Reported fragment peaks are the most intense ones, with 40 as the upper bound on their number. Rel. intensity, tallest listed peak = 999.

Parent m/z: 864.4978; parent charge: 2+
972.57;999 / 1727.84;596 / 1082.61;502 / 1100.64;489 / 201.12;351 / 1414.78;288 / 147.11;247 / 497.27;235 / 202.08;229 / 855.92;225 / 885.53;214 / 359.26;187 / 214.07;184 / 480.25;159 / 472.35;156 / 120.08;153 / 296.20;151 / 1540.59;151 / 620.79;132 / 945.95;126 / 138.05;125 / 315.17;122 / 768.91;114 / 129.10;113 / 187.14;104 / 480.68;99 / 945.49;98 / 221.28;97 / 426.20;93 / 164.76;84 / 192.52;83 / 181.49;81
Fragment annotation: 147.11 -> y1, 359.26 -> y3, 472.35 -> y4, 885.53 -> y8, 972.57 -> y9, 1100.64 -> y10, 1414.78 -> y13, 201.12 -> b2, 129.10 -> y1-H2O, 1082.61 -> y10-H2O, 296.20 -> b3-H2O, 497.27 -> b5-H2O, 202.08 -> SN internal, 315.17 -> ISN internal
Hits:
#1 LSISNLQSADQVLLVK (99%)
Mods: none
Chemical formula: C76H134N20O25
Precursor mass error: -1.1 ppm
Explained intensity: 61%
Backbone bonds with an ion: 8 of 15
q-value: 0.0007
Measured neutral mass: 1726.981 Da
Peptide ends: one end was not made by the enzyme

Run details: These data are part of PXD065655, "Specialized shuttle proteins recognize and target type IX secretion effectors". The sample was obtained from Flavobacterium johnsoniae. Sample details: strain: CJ1827 (streptomycin-resistant derivative of ATCC 17061); material: cell lysate; medium: Casitone Yeast Extract (CYE); extract: anti-GFP co-immunoprecipitation after DSSO cross-linking. Peptides were generated by digestion with trypsin. Note that the instrument was Q Exactive Plus. Fragment m/z values are singly charged equivalents where a charge could be assigned, and as recorded otherwise.